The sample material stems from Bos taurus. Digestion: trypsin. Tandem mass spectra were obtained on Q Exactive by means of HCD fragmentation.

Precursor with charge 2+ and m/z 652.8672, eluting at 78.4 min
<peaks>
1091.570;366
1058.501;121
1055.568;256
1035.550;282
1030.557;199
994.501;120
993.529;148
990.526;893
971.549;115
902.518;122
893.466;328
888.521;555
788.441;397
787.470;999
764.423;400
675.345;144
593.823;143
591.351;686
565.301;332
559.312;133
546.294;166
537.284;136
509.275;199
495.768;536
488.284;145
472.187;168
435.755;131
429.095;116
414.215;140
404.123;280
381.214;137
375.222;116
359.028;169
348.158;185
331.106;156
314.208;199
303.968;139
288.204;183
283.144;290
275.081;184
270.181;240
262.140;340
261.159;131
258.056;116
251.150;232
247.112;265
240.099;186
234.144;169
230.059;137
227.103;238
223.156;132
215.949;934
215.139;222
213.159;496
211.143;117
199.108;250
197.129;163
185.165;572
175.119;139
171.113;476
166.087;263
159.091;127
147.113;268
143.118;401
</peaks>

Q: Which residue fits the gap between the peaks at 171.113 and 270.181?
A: Peak-to-peak difference 99.068; matches valine (V), residue mass 99.068.

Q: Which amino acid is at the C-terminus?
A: That is lysine (K).

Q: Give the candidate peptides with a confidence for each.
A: AVVM(ox)TPVPLFSK
Confidence: 98%

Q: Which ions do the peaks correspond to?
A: 143.118 -> a2 | 147.113 -> y1 | 171.113 -> b2 | 234.144 -> y2 | 270.181 -> b3 | 348.158 -> internal VM(ox)T | 381.214 -> y3 | 435.755 -> y8-18^2+ | 509.275 -> y9-18^2+ | 591.351 -> y5 | 787.470 -> y7 | 888.521 -> y8 | 971.549 -> y9-64 | 1035.550 -> y9
Further peaks fit a co-eluting peptide: C(cam)NEIINWLDK, 2+, precursor 652.82. Ions: 262.140 -> y2 | 275.081 -> b2 | 375.222 -> y3 | 404.123 -> b3 | 675.345 -> y5 | 1030.557 -> y8